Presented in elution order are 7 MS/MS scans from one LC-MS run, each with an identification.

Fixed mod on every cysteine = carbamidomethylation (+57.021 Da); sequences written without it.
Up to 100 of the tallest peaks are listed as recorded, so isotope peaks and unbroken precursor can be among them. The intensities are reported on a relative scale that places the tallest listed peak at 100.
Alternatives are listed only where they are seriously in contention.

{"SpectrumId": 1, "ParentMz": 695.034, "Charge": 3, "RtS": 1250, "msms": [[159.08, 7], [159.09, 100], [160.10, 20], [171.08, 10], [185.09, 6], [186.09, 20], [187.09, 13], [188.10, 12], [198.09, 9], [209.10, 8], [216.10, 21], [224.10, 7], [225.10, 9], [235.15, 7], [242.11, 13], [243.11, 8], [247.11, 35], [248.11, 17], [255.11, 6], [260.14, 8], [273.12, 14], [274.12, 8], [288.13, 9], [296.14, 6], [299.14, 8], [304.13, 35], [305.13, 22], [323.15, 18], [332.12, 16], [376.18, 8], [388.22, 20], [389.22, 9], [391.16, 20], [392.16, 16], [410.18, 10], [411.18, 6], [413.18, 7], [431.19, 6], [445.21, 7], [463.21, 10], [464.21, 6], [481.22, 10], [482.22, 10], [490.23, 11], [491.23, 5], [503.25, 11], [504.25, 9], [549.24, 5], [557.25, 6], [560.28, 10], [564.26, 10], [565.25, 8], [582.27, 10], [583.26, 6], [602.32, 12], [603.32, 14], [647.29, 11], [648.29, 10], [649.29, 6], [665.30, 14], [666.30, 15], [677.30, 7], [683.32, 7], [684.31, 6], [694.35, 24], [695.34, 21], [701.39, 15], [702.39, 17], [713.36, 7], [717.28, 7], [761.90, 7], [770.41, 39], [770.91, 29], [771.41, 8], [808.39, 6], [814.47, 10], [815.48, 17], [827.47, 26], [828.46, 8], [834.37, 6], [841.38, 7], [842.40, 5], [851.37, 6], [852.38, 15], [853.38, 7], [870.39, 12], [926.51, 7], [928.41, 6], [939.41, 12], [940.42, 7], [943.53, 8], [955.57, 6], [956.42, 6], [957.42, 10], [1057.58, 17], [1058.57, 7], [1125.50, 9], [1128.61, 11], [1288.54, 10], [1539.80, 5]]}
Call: NTNTLPSNASQKPIQINDK [90%]
Observed mass: 2082.080 Da
Annotation:
y3: 376.18
y7: 827.47
y14: 1539.80
y14²⁺: 770.41
b2: 216.10
b4: 431.19
b8: 842.40
y14-NH3²⁺: 761.90
b2-H2O: 198.09
b4-H2O: 413.18
a2: 188.10
y14²⁺ iso1: 770.91
y14²⁺ iso2: 771.41
y7 iso1: 828.46

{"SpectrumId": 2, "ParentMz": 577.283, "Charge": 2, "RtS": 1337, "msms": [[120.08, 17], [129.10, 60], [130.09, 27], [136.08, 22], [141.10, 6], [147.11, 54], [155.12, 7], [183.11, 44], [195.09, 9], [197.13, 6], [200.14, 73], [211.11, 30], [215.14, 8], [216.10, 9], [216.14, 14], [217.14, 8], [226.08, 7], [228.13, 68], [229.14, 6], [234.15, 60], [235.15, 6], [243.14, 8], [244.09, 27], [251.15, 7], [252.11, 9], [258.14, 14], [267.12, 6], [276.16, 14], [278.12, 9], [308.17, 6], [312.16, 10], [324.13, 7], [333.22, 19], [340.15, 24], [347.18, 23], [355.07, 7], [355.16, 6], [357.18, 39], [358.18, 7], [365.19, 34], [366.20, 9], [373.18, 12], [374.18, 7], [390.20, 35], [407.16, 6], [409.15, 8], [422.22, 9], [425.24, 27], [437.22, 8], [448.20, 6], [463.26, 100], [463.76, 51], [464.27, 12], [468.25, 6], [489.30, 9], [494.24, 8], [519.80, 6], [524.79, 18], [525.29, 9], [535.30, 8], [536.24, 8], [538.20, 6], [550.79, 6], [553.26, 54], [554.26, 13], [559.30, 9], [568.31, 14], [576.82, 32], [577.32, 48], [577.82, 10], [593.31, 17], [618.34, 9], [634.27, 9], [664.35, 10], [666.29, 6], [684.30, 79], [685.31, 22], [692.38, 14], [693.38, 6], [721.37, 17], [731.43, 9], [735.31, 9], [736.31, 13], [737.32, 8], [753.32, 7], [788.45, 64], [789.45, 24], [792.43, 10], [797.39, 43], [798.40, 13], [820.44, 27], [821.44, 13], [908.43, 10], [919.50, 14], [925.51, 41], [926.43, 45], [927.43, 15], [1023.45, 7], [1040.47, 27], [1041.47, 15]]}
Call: LNELMYNEK [99%]
Observed mass: 1152.551 Da
Annotation:
y1: 147.11
y2: 276.16
y3: 390.20
y4: 553.26
y5: 684.30
y6: 797.39
y7: 926.43
y8: 1040.47
b2: 228.13
b3: 357.18
y1-H2O: 129.10
y1-NH3: 130.09
y2-H2O: 258.14
y3-NH3: 373.18
y4-NH3: 536.24
y5-H2O: 666.29
y8-NH3: 1023.45
b2-NH3: 211.11
b3-NH3: 340.15
a2: 200.14
int(EL-CO): 215.14
int(NE-CO): 216.10
int(NE-H2O): 226.08
int(EL): 243.14
int(NE): 244.09
int(YN): 278.12
int(ELM): 374.18
int(YNE): 407.16
int(MYN): 409.15
int(MYNE): 538.20
Y immonium: 136.08
b2 iso1: 229.14
b3 iso1: 358.18
y4 iso1: 554.26
y5 iso1: 685.31
y6 iso1: 798.40
y7 iso1: 927.43
Likely also present: NLHGLEGVVSK, 2+, precursor 576.82. Ions: y2 234.15, y3 333.22, b3 365.19, b4 422.22, y5 489.30, b5 535.30, y6 618.34, b7 721.37, y7 731.43, y8 788.45, b8 820.44, b9 919.50, y9 925.51

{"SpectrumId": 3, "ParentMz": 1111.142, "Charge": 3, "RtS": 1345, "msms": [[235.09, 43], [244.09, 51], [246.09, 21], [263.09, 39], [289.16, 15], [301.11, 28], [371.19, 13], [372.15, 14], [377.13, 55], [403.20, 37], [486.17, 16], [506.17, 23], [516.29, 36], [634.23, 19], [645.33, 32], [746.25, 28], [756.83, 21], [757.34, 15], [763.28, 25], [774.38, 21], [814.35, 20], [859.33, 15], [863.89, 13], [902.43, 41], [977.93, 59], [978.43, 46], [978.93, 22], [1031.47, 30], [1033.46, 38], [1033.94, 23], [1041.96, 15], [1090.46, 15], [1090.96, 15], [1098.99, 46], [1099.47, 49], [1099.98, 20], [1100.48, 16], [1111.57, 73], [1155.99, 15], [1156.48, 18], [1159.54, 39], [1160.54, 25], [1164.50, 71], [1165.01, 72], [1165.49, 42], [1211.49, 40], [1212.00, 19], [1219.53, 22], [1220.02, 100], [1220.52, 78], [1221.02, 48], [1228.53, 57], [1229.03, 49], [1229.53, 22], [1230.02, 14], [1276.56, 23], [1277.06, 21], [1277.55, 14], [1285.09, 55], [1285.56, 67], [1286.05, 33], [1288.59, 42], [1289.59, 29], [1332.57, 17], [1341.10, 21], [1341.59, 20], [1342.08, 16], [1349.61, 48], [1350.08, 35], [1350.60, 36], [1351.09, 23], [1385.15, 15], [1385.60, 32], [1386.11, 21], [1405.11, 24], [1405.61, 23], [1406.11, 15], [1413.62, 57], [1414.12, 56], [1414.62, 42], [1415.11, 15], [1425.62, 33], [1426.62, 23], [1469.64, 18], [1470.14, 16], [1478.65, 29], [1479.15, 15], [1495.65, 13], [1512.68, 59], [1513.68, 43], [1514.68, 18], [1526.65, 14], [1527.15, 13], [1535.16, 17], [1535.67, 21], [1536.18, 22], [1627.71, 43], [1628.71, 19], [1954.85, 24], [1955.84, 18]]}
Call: MMNEGAEIQMNQGGNVDSHEQEQEEINNR [99%]
Observed mass: 3330.404 Da
Annotation:
y2: 289.16
y3: 403.20
y4: 516.29
y5: 645.33
y6: 774.38
y7: 902.43
y8: 1031.47
y9: 1159.54
y10: 1288.59
y11: 1425.62
y12: 1512.68
y12²⁺: 756.83
y13: 1627.71
y13²⁺: 814.35
y14²⁺: 863.89
y17: 1954.85
y17²⁺: 977.93
y18²⁺: 1041.96
y19²⁺: 1098.99
y20²⁺: 1164.50
y21²⁺: 1228.53
y22²⁺: 1285.09
y23²⁺: 1349.61
y25²⁺: 1413.62
y27²⁺: 1535.16
b2: 263.09
b3: 377.13
b4: 506.17
b6: 634.23
b7: 763.28
y12-NH3: 1495.65
y18-NH3²⁺: 1033.46
y19-NH3²⁺: 1090.46
y20-NH3²⁺: 1155.99
y21-H2O²⁺: 1219.53
y21-NH3²⁺: 1220.02
y22-NH3²⁺: 1276.56
y23-NH3²⁺: 1341.10
y25-NH3²⁺: 1405.11
y26-NH3²⁺: 1469.64
y27-NH3²⁺: 1526.65
b7-NH3: 746.25
b8-NH3: 859.33
a2: 235.09
int(NE): 244.09
int(MN): 246.09
int(NEG): 301.11
int(EIQ): 371.19
int(NEGA): 372.15
y12²⁺ iso1: 757.34
y17²⁺ iso1: 978.43
y17²⁺ iso2: 978.93
y19-NH3²⁺ iso1: 1090.96
y9 iso1: 1160.54
y20²⁺ iso1: 1165.01
y21-NH3²⁺ iso1: 1220.52
y21-NH3²⁺ iso2: 1221.02
y21²⁺ iso1: 1229.03
y21²⁺ iso2: 1229.53
y22-NH3²⁺ iso1: 1277.06
y22-NH3²⁺ iso2: 1277.55
y10 iso1: 1289.59
y25-NH3²⁺ iso1: 1405.61
y25-NH3²⁺ iso2: 1406.11
y25²⁺ iso1: 1414.12
y25²⁺ iso2: 1414.62
y25²⁺ iso3: 1415.11
y11 iso1: 1426.62
y26-NH3²⁺ iso1: 1470.14
y12 iso1: 1513.68
y12 iso2: 1514.68
y27-NH3²⁺ iso1: 1527.15
y27²⁺ iso1: 1535.67
y27²⁺ iso2: 1536.18
y13 iso1: 1628.71
y17 iso1: 1955.84

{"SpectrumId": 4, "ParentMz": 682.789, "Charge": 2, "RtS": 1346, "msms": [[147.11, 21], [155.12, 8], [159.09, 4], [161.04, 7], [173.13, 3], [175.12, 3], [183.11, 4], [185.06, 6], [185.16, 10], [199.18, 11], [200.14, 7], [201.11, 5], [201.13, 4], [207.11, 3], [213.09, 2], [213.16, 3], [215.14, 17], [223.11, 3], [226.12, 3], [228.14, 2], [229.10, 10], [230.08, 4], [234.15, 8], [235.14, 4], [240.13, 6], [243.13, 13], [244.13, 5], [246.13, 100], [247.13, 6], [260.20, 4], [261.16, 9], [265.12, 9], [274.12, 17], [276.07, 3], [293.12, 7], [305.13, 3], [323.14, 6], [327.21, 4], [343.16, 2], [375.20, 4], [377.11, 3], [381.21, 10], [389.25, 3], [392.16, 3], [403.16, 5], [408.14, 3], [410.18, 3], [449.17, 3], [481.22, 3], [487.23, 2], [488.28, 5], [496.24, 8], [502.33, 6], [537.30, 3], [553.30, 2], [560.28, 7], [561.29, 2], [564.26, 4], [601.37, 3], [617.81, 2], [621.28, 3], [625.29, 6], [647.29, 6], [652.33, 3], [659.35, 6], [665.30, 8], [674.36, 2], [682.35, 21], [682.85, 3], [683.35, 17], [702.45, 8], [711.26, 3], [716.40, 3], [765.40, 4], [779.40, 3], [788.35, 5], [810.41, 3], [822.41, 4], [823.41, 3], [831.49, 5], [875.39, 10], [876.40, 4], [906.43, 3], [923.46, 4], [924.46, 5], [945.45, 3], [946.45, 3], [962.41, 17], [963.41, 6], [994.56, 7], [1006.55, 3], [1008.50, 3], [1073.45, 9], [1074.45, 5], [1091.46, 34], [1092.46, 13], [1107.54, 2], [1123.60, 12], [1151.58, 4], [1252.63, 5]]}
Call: CIESSYEDFSK [99%]
Observed mass: 1363.563 Da
Annotation:
y1: 147.11
y2: 234.15
y3: 381.21
y4: 496.24
y5: 625.29
y6: 788.35
y7: 875.39
y8: 962.41
y9: 1091.46
b2: 274.12
b3: 403.16
y9-H2O: 1073.45
a2: 246.13
int(YED): 408.14
a2 iso1: 247.13
y8 iso1: 963.41
y9-H2O iso1: 1074.45
y9 iso1: 1092.46
Likely also present: IEEYESIINKK, 2+, precursor 683.37. Ions: b2 243.13, y3 389.25, y4 502.33, y6 702.45, y7 831.49, y8 994.56, y9 1123.60

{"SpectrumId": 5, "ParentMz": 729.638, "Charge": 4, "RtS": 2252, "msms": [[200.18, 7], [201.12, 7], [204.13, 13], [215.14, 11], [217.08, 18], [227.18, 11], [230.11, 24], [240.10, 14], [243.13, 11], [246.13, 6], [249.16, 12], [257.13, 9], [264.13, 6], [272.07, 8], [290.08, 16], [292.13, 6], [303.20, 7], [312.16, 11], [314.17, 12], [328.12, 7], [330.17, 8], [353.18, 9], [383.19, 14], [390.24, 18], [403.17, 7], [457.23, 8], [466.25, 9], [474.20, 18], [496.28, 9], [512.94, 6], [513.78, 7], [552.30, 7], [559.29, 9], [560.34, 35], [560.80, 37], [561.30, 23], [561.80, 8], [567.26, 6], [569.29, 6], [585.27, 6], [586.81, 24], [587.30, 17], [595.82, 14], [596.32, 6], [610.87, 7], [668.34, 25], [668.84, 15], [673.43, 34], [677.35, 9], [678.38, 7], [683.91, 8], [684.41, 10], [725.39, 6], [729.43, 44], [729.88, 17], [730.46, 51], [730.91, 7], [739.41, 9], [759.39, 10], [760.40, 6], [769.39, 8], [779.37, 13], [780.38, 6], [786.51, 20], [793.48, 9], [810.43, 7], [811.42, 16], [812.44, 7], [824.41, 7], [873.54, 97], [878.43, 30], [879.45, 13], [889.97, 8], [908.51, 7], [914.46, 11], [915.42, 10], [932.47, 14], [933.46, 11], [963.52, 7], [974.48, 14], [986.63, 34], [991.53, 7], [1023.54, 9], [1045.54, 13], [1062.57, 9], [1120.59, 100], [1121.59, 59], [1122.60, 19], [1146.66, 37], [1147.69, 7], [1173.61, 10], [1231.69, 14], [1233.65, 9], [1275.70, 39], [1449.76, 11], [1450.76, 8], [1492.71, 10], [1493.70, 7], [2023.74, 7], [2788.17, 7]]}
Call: QQLIAHNGSIQYISEIPDDLKELYK [90%]
Observed mass: 2914.523 Da
Annotation:
y4: 552.30
y6: 793.48
y7: 908.51
y8: 1023.54
y9: 1120.59
y9²⁺: 560.80
y10: 1233.65
y12: 1449.76
y12²⁺: 725.39
b2: 257.13
b10: 1062.57
b11²⁺: 595.82
b12²⁺: 677.35
b2-NH3: 240.10
b3-NH3: 353.18
b9-NH3: 932.47
b9-H2O²⁺: 466.25
b10-NH3: 1045.54
b11-NH3: 1173.61
b11-H2O²⁺: 586.81
b11-NH3²⁺: 587.30
b12-H2O²⁺: 668.34
b16-NH3²⁺: 889.97
int(ISE-H2O): 312.16
int(PDD): 328.12
int(ISE): 330.17
int(PDDLK): 569.29
y9²⁺ iso1: 561.30
y9²⁺ iso2: 561.80
b11²⁺ iso1: 596.32
b12-H2O²⁺ iso1: 668.84
y9 iso1: 1121.59
y9 iso2: 1122.60
y12 iso1: 1450.76
Likely also present: AIECISIIGLSVGK, 2+, precursor 730.42. Ions: y2 204.13, y3 303.20, b3 314.17, y4 390.24, b4 474.20, y6 560.34, y7 673.43, y8 786.51, y9 873.54, y10 986.63, y11 1146.66, y12 1275.70

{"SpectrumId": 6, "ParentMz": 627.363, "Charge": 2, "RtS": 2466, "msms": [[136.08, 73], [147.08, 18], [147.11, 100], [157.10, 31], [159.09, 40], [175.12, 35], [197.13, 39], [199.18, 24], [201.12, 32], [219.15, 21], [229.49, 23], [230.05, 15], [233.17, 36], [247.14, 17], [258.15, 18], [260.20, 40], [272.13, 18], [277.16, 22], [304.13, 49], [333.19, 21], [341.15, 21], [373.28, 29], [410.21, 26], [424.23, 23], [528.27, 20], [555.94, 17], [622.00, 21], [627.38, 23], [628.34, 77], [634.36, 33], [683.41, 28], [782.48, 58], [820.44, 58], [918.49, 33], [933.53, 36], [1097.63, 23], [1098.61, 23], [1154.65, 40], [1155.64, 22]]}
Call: VGDSIVFYLIK [99%]
Observed mass: 1252.711 Da
Annotation:
y1: 147.11
y2: 260.20
y3: 373.28
y5: 683.41
y6: 782.48
y9: 1097.63
y10: 1154.65
b2: 157.10
b3: 272.13
b4-H2O: 341.15
int(VFY): 410.21
int(FYL): 424.23
Y immonium: 136.08

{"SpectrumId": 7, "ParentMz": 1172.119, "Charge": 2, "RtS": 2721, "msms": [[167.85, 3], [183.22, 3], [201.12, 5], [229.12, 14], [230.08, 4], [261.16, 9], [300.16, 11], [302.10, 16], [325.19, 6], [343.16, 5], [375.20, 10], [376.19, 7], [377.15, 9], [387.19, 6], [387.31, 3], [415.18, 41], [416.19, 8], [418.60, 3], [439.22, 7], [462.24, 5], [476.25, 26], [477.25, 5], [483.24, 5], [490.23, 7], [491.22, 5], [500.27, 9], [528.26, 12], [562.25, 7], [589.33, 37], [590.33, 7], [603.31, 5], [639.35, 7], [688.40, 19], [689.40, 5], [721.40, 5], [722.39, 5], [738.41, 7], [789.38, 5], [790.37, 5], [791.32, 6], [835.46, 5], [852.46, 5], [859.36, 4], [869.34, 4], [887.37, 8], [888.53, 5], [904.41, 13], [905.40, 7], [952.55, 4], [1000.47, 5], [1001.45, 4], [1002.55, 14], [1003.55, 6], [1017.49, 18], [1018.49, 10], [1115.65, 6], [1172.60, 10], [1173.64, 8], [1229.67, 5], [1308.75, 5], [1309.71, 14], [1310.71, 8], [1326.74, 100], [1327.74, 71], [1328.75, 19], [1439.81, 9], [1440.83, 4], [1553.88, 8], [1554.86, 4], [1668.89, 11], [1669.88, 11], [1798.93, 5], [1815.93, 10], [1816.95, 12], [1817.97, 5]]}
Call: IDADIFDNLPNLNSLVLTNNK [99%]
Observed mass: 2342.223 Da
Annotation:
y2: 261.16
y3: 375.20
y4: 476.25
y5: 589.33
y6: 688.40
y8: 888.53
y9: 1002.55
y10: 1115.65
y11: 1229.67
y12: 1326.74
y13: 1439.81
y14: 1553.88
y15: 1668.89
y16: 1815.93
b2: 229.12
b3: 300.16
b4: 415.18
b5: 528.26
b7: 790.37
b8: 904.41
b9: 1017.49
y12-NH3: 1309.71
y16-NH3: 1798.93
b8-NH3: 887.37
b9-NH3: 1000.47
a2: 201.12
a4: 387.19
a5: 500.27
int(DN): 230.08
int(DAD): 302.10
int(NLP): 325.19
int(DNL): 343.16
int(DIF): 376.19
int(FDN): 377.15
int(IFDN): 490.23
int(PNLNSL): 639.35
b4 iso1: 416.19
y4 iso1: 477.25
y5 iso1: 590.33
y6 iso1: 689.40
y9 iso1: 1003.55
b9 iso1: 1018.49
y12-NH3 iso1: 1310.71
y12 iso1: 1327.74
y12 iso2: 1328.75
y15 iso1: 1669.88

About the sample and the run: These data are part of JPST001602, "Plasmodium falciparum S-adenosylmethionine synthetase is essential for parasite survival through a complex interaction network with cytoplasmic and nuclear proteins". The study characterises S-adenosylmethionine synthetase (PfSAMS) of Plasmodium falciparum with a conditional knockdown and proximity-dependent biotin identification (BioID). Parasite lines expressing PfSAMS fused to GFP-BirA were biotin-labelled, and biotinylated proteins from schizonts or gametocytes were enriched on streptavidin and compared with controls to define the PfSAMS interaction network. Conditions of this sample: organism: Plasmodium falciparum; strain: NF54; extract: streptavidin pull-down of biotinylated proteins; method: nanoLC-MS/MS Orbitrap Exploris 480 DDA positive mode. Digestion: trypsin. Peptides were fragmented with HCD.